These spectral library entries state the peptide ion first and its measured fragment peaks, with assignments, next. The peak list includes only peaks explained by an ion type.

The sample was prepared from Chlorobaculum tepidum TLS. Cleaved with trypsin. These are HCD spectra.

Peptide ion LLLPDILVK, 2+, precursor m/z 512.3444
<pre>
183.149 [3%] [internal LP-CO]
185.092 [1%] [internal PD-CO]
199.180 [100%] [a2]
201.123 [2%] [internal DI-CO]
211.144 [3%] [internal LP]
213.087 [11%] [internal PD]
227.175 [81%] [b2]
229.118 [3%] [internal DI]
246.181 [8%] [y2]
326.171 [43%] [internal LPD]
326.244 [3%] [internal ILV]
340.260 [3%] [b3]
342.202 [3%] [internal DIL]
342.718 [15%] [y6++]
359.266 [10%] [y3]
399.260 [3%] [y7++]
439.255 [37%] [internal LLPD]
472.349 [13%] [y4]
524.344 [4%] [a5]
538.323 [17%] [internal PDILV]
552.339 [9%] [b5]
587.376 [7%] [y5]
684.428 [84%] [y6]
779.500 [2%] [y7-H2O]
797.511 [54%] [y7]
910.594 [9%] [y8]
</pre>
Reliability: secure, 99%

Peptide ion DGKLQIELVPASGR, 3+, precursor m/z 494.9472
<pre>
197.128 [3%] [internal VP]
215.114 [2%] [y2-NH3]
215.139 [3%] [internal IE-CO]
232.141 [2%] [y2]
242.149 [4%] [internal LQ]
243.133 [3%] [internal IE]
244.134 [20%] [y5++]
256.129 [2%] [internal PAS]
283.140 [2%] [b3-H2O]
302.147 [2%] [y3-NH3]
319.172 [9%] [y3]
390.209 [16%] [y4]
392.712 [3%] [b7++]
396.224 [4%] [b4-H2O]
414.234 [3%] [b4]
469.251 [2%] [y5-H2O]
470.235 [5%] [y5-NH3]
487.262 [100%] [y5]
525.267 [4%] [b5-NH3]
542.293 [11%] [b5]
586.331 [6%] [y6]
638.351 [2%] [b6-NH3]
655.377 [12%] [b6]
699.414 [5%] [y7]
766.411 [4%] [b7-H2O]
784.420 [21%] [b7]
869.509 [3%] [a8]
879.495 [5%] [b8-H2O]
897.504 [14%] [b8]
</pre>
Reliability: secure, 99%